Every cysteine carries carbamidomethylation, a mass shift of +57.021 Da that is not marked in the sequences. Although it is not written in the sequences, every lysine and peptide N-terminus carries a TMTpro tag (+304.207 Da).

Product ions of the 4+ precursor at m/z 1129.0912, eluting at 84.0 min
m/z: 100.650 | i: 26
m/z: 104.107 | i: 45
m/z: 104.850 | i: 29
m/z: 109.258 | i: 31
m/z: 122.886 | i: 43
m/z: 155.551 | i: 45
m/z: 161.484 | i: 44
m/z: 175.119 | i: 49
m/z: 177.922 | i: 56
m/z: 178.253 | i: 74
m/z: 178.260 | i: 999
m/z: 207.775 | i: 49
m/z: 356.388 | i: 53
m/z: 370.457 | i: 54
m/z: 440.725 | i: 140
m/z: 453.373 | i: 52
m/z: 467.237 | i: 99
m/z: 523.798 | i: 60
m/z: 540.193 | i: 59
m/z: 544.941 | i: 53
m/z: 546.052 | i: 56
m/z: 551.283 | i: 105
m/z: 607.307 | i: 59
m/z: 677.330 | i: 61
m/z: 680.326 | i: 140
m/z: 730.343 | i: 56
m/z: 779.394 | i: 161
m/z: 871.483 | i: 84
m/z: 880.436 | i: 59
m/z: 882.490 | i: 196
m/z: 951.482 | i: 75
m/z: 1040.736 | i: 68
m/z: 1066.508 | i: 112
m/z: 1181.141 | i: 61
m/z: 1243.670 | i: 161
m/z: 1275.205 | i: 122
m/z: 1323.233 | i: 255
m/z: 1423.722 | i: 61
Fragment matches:
175.12: y1+
551.28: b2+
680.33: b3+
779.39: b4+
880.44: b5+
882.49: y18+++
951.48: b6+
1066.51: b7+
1323.23: y18++
Proposed sequence: MDEVTADSVTLSWEPPKYDGGSSINNYIVEKR, probability 90%
PTMs: only the fixed ones
Chemical formula: C181[13C]21H317N43[15N]6O64S
Mass error: +1.2 ppm
Matched intensity: 29%
Cleavages seen: 8 of 31
Source protein: Titin (Ttn, A2ASS6)
Observed mass: 4512.336 Da
Order not shown by the fragments: M1-D2, S8-E14, P15-K31

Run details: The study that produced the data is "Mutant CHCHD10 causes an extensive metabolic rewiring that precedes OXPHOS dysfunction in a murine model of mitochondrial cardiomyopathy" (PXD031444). The sample originates from Mus musculus. Experimental condition: material: heart. The proteins had been digested by trypsin. The instrument was Orbitrap Fusion Lumos, and the fragmentation method was HCD.